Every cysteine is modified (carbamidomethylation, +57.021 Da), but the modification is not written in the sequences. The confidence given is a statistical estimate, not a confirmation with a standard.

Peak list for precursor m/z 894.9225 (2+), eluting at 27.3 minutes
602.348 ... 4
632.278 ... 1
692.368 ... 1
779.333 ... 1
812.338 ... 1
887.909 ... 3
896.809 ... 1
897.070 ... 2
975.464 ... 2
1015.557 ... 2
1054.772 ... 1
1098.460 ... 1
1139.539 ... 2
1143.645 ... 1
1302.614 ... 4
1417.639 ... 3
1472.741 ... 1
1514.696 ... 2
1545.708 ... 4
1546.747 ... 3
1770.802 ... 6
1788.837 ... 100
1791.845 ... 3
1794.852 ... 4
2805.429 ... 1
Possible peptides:
1) GWKDYENGFGNFVQK (90%)
Monoisotopic mass: 1787.8267 Da
Share of listed intensity explained: 77%
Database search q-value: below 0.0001
Organism: Homo sapiens
Observed mass: 1787.830 Da
Identified fragments:
602.348 ... 4 none
632.278 ... 1 b_5-H2O
692.368 ... 1 y_6
779.333 ... 1 b_6
812.338 ... 1 none
887.909 ... 3 none
896.809 ... 1 none
897.070 ... 2 none
975.464 ... 2 none
1015.557 ... 2 none
1054.772 ... 1 none
1098.460 ... 1 none
1139.539 ... 2 y_10
1143.645 ... 1 none
1302.614 ... 4 y_11
1417.639 ... 3 y_12
1472.741 ... 1 none
1514.696 ... 2 b_13
1545.708 ... 4 y_13
1546.747 ... 3 none
1770.802 ... 6 none
1788.837 ... 100 p
1791.845 ... 3 none
1794.852 ... 4 none
2805.429 ... 1 none

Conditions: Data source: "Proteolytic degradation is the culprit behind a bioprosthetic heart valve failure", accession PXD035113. Material from Homo sapiens was analysed. Protease: trypsin. The instrument was maXis.